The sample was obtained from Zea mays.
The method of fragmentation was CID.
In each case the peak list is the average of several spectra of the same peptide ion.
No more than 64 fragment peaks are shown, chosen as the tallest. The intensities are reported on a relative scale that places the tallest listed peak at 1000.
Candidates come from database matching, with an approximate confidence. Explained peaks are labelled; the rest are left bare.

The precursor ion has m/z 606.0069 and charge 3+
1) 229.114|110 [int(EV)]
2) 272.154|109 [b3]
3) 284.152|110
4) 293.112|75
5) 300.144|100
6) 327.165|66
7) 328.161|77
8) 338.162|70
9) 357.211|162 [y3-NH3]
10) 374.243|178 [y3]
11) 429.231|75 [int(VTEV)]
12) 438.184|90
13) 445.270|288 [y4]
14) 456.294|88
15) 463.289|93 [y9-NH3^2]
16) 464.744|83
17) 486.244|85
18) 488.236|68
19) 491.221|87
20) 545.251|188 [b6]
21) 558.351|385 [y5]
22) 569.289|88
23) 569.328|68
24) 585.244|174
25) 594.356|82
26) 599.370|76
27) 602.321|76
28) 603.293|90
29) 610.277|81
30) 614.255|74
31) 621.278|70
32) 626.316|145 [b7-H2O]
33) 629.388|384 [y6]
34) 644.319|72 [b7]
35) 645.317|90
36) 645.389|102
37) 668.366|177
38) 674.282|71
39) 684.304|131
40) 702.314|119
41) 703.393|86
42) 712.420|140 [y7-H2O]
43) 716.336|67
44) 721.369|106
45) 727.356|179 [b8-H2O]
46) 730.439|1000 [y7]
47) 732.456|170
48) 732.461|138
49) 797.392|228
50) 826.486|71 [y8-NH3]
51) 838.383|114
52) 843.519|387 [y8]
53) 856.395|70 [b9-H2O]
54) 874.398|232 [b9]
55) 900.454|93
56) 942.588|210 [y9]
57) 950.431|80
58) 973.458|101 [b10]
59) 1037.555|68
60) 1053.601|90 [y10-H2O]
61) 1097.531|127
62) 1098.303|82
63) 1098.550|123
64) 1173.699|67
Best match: SAIEGSVTEVLTALANIK
Reliability: 99%
Runners-up: none
Mods: none; Chemical formula: C79H138N20O28; Share of listed intensity explained: 53%